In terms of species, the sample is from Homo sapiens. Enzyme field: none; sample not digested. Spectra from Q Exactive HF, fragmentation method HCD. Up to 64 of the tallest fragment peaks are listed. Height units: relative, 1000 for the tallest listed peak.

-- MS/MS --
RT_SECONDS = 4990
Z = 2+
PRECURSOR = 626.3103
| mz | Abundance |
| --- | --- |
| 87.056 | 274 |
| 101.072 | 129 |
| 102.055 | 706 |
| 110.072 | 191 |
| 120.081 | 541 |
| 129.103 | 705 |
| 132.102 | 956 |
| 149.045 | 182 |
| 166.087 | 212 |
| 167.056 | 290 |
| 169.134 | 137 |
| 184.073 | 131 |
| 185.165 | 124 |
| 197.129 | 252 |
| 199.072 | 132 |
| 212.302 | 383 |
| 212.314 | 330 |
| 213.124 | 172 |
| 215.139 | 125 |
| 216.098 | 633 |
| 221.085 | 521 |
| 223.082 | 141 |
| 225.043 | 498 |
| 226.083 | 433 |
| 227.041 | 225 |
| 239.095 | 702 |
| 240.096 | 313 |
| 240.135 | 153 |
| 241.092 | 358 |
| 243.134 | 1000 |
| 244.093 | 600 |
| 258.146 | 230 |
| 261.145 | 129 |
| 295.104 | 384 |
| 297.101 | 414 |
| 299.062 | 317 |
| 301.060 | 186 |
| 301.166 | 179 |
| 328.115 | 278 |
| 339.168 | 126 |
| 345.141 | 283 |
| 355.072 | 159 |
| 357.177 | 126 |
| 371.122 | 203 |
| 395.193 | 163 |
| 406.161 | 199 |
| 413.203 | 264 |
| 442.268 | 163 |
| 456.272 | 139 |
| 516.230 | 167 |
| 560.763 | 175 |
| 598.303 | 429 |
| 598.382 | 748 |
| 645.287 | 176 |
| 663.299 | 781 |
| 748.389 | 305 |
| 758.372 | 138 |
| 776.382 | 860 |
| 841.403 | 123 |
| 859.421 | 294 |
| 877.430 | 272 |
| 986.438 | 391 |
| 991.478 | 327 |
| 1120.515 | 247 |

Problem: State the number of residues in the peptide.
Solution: It has 10 residues.

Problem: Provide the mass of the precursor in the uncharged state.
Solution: 1250.606 Da, found by subtracting 1.00728 from the m/z and multiplying the difference by 2.

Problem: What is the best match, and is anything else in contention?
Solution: KEEEFLTNEL
Estimated probability: 99%

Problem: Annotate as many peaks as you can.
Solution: immonium N = 87.056 | immonium E = 102.055 | immonium F = 120.081 | y1 = 132.102 | b2-H2O = 240.135 | y2-H2O = 243.134 | b2 = 258.146 | y2 = 261.145 | internal TNE = 345.141 | y3-H2O = 357.177 | internal EEF = 406.161 | b4 = 516.230 | b9^2 = 560.763 | b5-H2O = 645.287 | b5 = 663.299 | a6 = 748.389 | b6-H2O = 758.372 | b6 = 776.382 | b7-H2O = 859.421 | b7 = 877.430 | b8 = 991.478 | b9 = 1120.515